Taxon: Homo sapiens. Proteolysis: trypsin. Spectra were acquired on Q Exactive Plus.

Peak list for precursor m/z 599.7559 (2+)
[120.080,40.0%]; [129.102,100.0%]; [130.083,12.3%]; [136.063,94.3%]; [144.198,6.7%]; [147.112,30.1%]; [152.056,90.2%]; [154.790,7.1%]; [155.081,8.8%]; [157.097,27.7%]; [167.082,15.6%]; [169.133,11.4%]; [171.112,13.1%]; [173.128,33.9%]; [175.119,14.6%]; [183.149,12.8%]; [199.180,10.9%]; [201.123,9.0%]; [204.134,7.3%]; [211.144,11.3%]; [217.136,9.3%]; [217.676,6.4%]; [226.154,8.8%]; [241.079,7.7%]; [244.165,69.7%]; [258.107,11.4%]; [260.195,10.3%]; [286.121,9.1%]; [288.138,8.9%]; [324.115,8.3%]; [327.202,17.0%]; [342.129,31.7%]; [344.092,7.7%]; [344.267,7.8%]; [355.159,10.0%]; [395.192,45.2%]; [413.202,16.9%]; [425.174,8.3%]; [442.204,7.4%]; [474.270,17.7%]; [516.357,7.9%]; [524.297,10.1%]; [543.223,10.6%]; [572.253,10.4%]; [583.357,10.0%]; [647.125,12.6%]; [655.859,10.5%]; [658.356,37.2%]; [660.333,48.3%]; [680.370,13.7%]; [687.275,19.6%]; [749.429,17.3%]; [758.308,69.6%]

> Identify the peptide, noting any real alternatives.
{"[Gln->pyro-Glu]-QETVADFT[Phospho]PK": "99%"}

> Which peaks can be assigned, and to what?
147.11 (y1), 244.17 (y2), 425.17 (y3), 572.25 (y4), 687.28 (y5), 758.31 (y6), 241.08 (b2), 342.13 (b3), 129.10 (y1-H2O), 226.15 (y2-H2O), 327.20 (y3-H3PO4), 474.27 (y4-H3PO4), 660.33 (y6-H3PO4), 324.12 (b3-H2O), 120.08 (imm. F)

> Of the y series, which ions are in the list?
y1, y2, y3, y4, y5 and y6.